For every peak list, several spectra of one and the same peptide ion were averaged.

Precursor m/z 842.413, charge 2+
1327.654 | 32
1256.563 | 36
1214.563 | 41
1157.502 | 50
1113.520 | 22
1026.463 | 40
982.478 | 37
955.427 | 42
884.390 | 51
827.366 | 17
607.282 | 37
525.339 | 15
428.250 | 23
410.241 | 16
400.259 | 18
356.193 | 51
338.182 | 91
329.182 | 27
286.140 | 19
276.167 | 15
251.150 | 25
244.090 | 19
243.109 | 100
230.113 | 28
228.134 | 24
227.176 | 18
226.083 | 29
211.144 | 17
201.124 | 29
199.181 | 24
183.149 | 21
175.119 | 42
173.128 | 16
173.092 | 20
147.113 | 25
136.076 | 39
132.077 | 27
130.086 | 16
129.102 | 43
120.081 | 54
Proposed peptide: N(deam)QILTMGC(cam)YGIGVTR
Estimated probability: 98%
Mods: deamidation on N1 and carbamidomethylation on C8
Elemental formula: C71H118N20O23S2
Calculated monoisotopic mass: 1682.8120 Da
Explained intensity: 25%
Order taken from the database: N1-Q2, G7-V13
Explained peaks:
  175.12 y1
  1214.56 y11
  136.08 imm(Y)
  982.48 y9
  1327.65 y12
  226.08 b2-H2O
  329.18 a3
  228.13 int GIG
  1113.52 y10
  244.09 b2
  276.17 y2
Probable second peptide in the scan: ASLGVVMAAGGYPGDYR (2+), giving y2 338.18, b5 428.25, y5 607.28, y7 827.37, y8 884.39, y9 955.43, y10 1026.46, y11 1157.50, y12 1256.56

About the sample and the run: organism=Escherichia coli. Fragmented using HCD.